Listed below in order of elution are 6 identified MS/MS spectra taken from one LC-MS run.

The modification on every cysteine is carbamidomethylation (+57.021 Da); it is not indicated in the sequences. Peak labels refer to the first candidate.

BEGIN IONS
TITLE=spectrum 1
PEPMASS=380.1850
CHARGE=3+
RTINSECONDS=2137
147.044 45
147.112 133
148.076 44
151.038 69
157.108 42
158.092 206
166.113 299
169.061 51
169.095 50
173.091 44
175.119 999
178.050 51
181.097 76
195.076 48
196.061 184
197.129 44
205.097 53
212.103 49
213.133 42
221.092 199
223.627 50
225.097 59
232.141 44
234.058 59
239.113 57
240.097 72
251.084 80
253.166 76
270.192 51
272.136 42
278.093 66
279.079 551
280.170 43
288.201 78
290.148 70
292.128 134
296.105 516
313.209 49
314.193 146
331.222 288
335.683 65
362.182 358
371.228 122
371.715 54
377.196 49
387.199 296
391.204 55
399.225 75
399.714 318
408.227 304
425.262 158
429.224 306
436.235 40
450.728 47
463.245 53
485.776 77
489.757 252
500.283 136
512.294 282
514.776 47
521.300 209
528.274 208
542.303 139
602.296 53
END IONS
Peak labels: 175.119 y1, 331.222 y2, 166.113 y2^2, 223.627 y3^2, 280.170 y4^2, 408.227 y6^2, 489.757 y7^2, 157.108 y1-H2O, 158.092 y1-NH3, 313.209 y2-H2O, 314.193 y2-NH3, 429.224 y3-NH3, 542.303 y4-NH3, 335.683 y5-NH3^2, 399.225 y6-H2O^2, 399.714 y6-NH3^2, 296.105 a2, 272.136 int DR, 292.128 int YQ
Assignment: CYQQIDRR
Confidence: confident, 99%
Close rivals: none in contention
Mass error: -1.5 ppm; Explained intensity: 48%; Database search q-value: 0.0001; Protein: BCL2/adenovirus E1B 19 kDa protein-interacting protein 2 (BNIP2, Q12982)

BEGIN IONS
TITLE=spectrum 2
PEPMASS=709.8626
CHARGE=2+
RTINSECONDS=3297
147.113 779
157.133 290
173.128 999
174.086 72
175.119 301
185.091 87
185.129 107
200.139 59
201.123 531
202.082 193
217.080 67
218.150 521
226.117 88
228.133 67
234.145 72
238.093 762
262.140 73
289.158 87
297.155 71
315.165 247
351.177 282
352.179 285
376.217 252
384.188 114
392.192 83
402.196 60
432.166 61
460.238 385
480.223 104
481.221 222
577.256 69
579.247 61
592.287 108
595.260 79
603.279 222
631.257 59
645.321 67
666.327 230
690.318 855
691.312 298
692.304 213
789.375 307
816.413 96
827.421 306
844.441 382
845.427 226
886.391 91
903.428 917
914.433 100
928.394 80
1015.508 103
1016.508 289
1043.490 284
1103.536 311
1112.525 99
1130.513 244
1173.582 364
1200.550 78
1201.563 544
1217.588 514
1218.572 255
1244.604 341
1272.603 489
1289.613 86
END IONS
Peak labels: 147.113 y1, 218.150 y2, 376.217 y4, 592.287 y6, 185.129 b2, 827.421 b7, 1043.490 b9, 1130.513 b10, 1201.563 b11, 1272.603 b12, 200.139 y2-H2O, 201.123 y2-NH3, 816.413 y8-H2O, 1217.588 y11-NH3, 1112.525 b10-H2O, 157.133 a2, 1244.604 a12
Assignment: ALEDRLESESAAK
Confidence: probable, 85%
Close rivals: none in contention
Mass error: +4.1 ppm; Explained intensity: 35%; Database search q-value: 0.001; Protein: Golgin subfamily A member 4 (GOLGA4, Q13439)

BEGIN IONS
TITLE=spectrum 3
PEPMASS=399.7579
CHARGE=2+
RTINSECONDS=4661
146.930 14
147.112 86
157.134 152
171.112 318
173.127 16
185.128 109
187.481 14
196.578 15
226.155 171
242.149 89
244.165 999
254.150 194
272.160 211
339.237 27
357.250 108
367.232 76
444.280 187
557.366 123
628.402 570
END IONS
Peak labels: 147.112 y1, 244.165 y2, 357.250 y3, 444.280 y4, 557.366 y5, 628.402 y6, 171.112 b2, 242.149 b3, 226.155 y2-H2O, 339.237 y3-H2O, 157.134 int AI-CO, 185.128 int AI, 254.150 int AIS-H2O, 272.160 int AIS
Assignment: AVAISLPK
Confidence: confident, 99%
Close rivals: none in contention
Mass error: +0.2 ppm; Explained intensity: 96%; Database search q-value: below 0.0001; Protein: Serpin H1 (SERPINH1, P50454)

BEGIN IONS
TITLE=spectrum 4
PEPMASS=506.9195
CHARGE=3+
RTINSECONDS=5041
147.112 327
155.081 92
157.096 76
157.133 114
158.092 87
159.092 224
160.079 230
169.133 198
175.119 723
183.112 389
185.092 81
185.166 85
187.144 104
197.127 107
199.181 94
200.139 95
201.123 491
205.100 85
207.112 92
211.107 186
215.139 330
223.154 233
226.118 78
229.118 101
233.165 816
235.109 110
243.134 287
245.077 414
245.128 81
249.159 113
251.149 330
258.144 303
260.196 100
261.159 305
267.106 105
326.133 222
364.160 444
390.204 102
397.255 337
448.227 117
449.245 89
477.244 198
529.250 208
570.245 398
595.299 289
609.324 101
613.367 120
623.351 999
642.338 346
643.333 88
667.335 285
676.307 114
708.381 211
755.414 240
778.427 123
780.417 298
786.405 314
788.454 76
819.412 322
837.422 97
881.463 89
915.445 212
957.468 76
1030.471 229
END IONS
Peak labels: 147.112 y1, 260.196 y2, 397.255 y3, 623.351 y5, 786.405 y6, 915.445 y7, 1030.471 y8, 261.159 b2, 390.204 b3, 233.165 a2, 364.160 int PEH, 477.244 int PEHI
Assignment: FLEVDEYPEHIK
Confidence: confident, 99%
Close rivals: none in contention
Mass error: -2.3 ppm; Explained intensity: 31%; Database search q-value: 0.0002; Protein: Ubiquitin carboxyl-terminal hydrolase 47 (USP47, Q96K76)

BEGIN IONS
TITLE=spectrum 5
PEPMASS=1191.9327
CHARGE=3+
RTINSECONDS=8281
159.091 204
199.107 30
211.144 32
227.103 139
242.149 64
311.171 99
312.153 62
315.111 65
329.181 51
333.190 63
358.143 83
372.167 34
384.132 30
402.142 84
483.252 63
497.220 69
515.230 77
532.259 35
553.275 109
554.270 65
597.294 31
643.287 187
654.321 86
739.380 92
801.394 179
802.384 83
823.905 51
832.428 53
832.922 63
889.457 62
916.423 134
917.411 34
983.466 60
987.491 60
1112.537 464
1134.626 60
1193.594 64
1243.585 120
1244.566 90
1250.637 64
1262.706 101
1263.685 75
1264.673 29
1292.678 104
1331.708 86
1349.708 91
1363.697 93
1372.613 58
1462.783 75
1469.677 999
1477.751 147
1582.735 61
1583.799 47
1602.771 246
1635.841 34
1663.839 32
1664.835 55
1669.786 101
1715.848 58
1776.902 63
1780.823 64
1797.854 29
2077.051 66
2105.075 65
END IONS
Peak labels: 333.190 y2, 553.275 y4, 654.321 y5, 801.394 y6, 916.423 y7, 1112.537 y9, 1243.585 y10, 1372.613 y11, 1469.677 y12, 1582.735 y13, 1669.786 y14, 1797.854 y15, 315.111 b3, 402.142 b4, 515.230 b5, 643.287 b6, 983.466 b9, 1193.594 b11, 1292.678 b12, 1363.697 b13, 1477.751 b14, 739.380 b14^2, 1663.839 b15, 832.428 b15^2, 1776.902 b16, 2105.075 b19, 1780.823 y15-NH3, 384.132 b4-H2O, 497.220 b5-H2O, 532.259 b10-NH3^2, 823.905 b15-NH3^2, 987.491 b18-H2O^2, 1264.673 a12, 1635.841 a15, 199.107 int PE-CO, 211.144 int PL, 227.103 int PE, 242.149 int LQ, 311.171 int SLQ-H2O, 312.153 int PVD, 329.181 int SLQ, 358.143 int PEM, 372.167 int ANW, 483.252 int PGSLQ, 159.091 imm(W), 832.922 b15^2 iso1, 1664.835 b15 iso1
Assignment: CPGSLQPSRPLVANWLQSLPEMPVDFTGYWK
Confidence: confident, 99%
Close rivals: none in contention
Mass error: +5.0 ppm; Explained intensity: 79%; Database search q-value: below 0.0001

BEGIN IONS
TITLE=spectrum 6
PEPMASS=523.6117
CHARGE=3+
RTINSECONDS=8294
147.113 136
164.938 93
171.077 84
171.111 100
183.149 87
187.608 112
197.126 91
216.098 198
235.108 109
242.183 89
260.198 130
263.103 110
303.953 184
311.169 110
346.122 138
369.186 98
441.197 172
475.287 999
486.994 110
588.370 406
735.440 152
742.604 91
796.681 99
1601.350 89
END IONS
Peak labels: 147.113 y1, 260.198 y2, 475.287 y5, 588.370 y6, 735.440 y7, 346.122 b3, 441.197 b4-H2O, 171.111 int LG, 216.098 int GAS, 235.108 int DF-CO, 263.103 int DF
Assignment: ESEIIDFFLGASLK
Confidence: probable, 90%
Close rivals: none in contention
Mass error: -0.1 ppm; Explained intensity: 66%; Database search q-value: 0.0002; Protein: Small ribosomal subunit protein uS5 (RPS2, P15880)

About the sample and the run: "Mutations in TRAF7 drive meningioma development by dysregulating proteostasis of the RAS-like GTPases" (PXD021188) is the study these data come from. The origin of the sample is Homo sapiens. The study asks how loss of the E3 ubiquitin ligase TRAF7, mutated in meningioma, rewires the proteome of primary meningeal cells. These shotgun proteome runs likely compare TRAF7 knockdown (shTRAF7) with GFP control knockdown (shGFP), in triplicate. Conditions of this sample: material: primary meningeal cells; extract: tryptic digest, total proteome. Proteins were subjected to digestion with trypsin. Instrument | Q Exactive HF.